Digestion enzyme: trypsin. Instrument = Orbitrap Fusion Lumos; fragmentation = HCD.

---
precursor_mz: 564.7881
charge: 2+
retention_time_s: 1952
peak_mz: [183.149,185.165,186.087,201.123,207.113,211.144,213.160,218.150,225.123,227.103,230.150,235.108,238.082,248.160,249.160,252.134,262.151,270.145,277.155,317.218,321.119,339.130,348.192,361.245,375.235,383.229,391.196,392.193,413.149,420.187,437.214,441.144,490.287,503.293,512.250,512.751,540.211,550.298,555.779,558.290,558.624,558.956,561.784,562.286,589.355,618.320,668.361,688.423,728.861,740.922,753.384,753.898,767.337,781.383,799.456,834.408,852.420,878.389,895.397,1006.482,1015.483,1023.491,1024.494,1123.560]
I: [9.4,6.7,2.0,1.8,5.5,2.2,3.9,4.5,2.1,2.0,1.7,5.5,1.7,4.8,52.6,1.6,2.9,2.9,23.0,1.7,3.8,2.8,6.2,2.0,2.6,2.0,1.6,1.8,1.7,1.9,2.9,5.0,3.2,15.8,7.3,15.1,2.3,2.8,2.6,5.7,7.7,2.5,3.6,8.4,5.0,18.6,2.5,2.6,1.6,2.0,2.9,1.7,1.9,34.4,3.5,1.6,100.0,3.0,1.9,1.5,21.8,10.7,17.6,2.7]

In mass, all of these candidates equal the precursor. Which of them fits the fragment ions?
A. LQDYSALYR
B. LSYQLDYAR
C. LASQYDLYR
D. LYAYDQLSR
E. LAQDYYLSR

The answer is LYAYDQLSR, option D. The b and y ions that match come to 1 for A, 2 for B, 1 for C, 10 for D and 3 for E.

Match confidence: confident, 99%
Matched peaks: 201.123 internal-LS, 207.113 internal-YA-CO, 235.108 internal-YA, 249.160 a2, 262.151 y2, 277.155 b2, 348.192 b3, 375.235 y3, 391.196 y6^2, 503.293 y4, 555.779 prec-H2O^2, 618.320 y5, 781.383 y6, 834.408 y7-H2O, 852.420 y7, 1015.483 y8